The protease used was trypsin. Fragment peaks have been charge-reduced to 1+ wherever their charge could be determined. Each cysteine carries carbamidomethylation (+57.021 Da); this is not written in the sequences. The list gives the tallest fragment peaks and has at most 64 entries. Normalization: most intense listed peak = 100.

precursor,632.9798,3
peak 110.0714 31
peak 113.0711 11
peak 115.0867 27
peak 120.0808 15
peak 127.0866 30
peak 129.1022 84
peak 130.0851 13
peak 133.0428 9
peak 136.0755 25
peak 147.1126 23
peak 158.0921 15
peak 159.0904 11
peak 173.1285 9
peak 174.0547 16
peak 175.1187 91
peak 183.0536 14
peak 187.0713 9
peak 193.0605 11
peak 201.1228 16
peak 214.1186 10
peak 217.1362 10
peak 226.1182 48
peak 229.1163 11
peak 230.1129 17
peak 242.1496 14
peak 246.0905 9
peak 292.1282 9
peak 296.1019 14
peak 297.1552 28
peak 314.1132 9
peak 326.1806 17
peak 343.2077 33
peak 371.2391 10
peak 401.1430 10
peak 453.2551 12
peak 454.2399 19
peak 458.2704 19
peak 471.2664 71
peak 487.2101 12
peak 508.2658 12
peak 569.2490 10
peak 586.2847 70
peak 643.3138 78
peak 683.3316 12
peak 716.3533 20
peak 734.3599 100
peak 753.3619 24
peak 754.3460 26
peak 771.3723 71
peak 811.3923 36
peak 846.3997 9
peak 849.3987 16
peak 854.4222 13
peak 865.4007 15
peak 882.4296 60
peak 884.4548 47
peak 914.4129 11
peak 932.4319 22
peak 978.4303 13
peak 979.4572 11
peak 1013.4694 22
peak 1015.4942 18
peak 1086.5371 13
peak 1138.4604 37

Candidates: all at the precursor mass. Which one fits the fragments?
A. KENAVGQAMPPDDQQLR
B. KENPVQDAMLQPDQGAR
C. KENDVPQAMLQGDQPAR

C: KENDVPQAMLQGDQPAR.

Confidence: 0.99
Fragment annotation: 175.12 is y1 | 643.31 is y6 | 471.27 is y4 | 771.37 is y7 | 586.28 is b5 | 882.43 is b8 | 226.12 is int(PQ) | 884.45 is y8 | 811.39 is b7 | 343.21 is y3 | 297.16 is int(PQA) | 754.35 is y7-17 | 753.36 is y7-18 | 1013.47 is b9 | 454.24 is y4-17 | 1015.49 is y9 | 326.18 is y3-17 | 865.40 is b8-17 | 158.09 is y1-17 | 242.15 is int(LQ) | 1086.54 is y10 | 487.21 is b4 | 683.33 is b6 | 453.26 is y4-18 | 569.25 is b5-17